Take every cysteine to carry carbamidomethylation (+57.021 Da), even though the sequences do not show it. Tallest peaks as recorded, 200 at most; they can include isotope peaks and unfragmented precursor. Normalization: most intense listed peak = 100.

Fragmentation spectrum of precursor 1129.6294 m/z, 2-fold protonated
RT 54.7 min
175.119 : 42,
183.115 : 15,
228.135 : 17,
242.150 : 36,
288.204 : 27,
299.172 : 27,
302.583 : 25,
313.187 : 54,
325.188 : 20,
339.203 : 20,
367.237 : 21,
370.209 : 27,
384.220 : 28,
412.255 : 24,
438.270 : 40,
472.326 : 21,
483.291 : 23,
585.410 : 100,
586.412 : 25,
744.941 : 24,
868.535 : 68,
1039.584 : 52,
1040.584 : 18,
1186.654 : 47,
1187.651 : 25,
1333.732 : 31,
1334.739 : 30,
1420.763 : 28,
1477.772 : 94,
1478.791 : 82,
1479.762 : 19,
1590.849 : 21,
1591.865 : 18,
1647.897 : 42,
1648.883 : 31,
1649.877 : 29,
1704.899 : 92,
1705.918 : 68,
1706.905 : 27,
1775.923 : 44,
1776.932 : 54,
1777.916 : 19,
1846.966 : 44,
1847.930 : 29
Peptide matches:
1. AVAGLAAGGLGSFFGNPADLALIR [high]
Calculated mass: 2257.2219 Da; Precursor mass error: +9.9 ppm; Intensity explained: 68%; Protein match: 2-oxoglutarate/malate translocase OMT (BN1205_021420, B6KDT4); Location: 133-156; Organism: Toxoplasma gondii; Observed mass: 2257.244 Da; Order taken from the database: A1-A3, G15-N16, P17-D19, A21-L22
Fragment ions: y(1) = 175.119 | y(2) = 288.204 | y(4) = 472.326 | y(5) = 585.410 | y(8) = 868.535 | y(10) = 1039.584 | y(11) = 1186.654 | y(12) = 1333.732 | y(13) = 1420.763 | y(14) = 1477.772 | y(15) = 1590.849 | y(16) = 1647.897 | y(17) = 1704.899 | y(18) = 1775.923 | y(19) = 1846.966 | b(3) = 242.150 | b(4) = 299.172 | b(5) = 412.255 | b(6) = 483.291 | VAG internal = 228.135 | AGLA internal = 313.187 | y(5) M+1 = 586.412 | y(10) M+1 = 1040.584 | y(11) M+1 = 1187.651 | y(12) M+1 = 1334.739 | y(15) M+1 = 1591.865 | y(18) M+1 = 1776.932

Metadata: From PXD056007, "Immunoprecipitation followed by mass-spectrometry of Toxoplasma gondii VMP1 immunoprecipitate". Species of origin: Toxoplasma gondii RH. Experimental condition: strain: RH TIR1; material: tachyzoites grown in human foreskin fibroblasts; genotype: VMP1 auxin-inducible degron, HA-tagged; treatment: no auxin (IAA); time: 48 h post-infection; extract: anti-HA immunoprecipitate. Protease for the digest: trypsin. The fragmentation method was HCD, and the measurements were made on Q Exactive HF.